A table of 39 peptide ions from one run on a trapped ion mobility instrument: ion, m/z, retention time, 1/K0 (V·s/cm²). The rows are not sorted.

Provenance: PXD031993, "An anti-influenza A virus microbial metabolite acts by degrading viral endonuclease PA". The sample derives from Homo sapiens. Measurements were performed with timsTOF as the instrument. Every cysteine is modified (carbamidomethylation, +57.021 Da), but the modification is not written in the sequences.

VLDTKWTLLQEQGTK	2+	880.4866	47.3	1.128
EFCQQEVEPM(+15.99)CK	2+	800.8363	19.1	1.013
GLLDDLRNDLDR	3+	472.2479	66.8	0.792
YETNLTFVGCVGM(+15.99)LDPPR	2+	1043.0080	66.1	1.212
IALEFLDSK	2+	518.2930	57.6	0.853
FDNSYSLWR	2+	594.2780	49.2	0.913
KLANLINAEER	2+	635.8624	25.7	0.973
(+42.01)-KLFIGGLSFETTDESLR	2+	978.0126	76.9	1.164
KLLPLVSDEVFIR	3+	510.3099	66.8	0.832
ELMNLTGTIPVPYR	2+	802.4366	70.0	1.069
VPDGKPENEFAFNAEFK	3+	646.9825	47.0	0.882
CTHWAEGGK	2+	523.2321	7.5	0.869
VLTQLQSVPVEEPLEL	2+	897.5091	82.0	1.147
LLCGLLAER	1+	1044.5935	50.4	1.232
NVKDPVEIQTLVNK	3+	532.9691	39.8	0.845
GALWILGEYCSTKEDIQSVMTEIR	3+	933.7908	84.2	1.047
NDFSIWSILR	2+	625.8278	83.8	0.907
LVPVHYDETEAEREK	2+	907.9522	18.5	1.184
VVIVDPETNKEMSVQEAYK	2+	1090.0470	40.4	1.236
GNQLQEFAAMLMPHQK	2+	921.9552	77.7	1.229
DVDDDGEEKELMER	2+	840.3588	25.3	1.067
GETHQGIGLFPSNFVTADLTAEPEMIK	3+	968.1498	79.7	1.038
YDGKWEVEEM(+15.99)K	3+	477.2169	19.5	0.767
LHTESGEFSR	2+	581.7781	9.5	0.897
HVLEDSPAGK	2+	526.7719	8.1	0.872
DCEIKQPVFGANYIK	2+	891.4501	45.8	1.126
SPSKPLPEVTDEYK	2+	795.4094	25.4	1.040
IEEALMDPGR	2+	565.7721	30.6	0.887
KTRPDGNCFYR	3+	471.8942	8.6	0.785
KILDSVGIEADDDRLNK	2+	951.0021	33.5	1.149
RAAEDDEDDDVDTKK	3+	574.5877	7.2	0.853
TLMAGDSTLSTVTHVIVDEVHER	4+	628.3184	73.3	0.915
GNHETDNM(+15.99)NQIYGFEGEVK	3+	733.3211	33.4	0.881
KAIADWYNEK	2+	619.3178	25.2	0.942
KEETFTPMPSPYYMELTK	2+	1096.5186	59.3	1.266
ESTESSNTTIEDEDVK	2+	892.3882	15.4	1.078
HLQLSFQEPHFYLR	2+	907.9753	55.8	1.179
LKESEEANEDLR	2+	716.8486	9.8	1.011
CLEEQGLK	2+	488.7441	14.2	0.840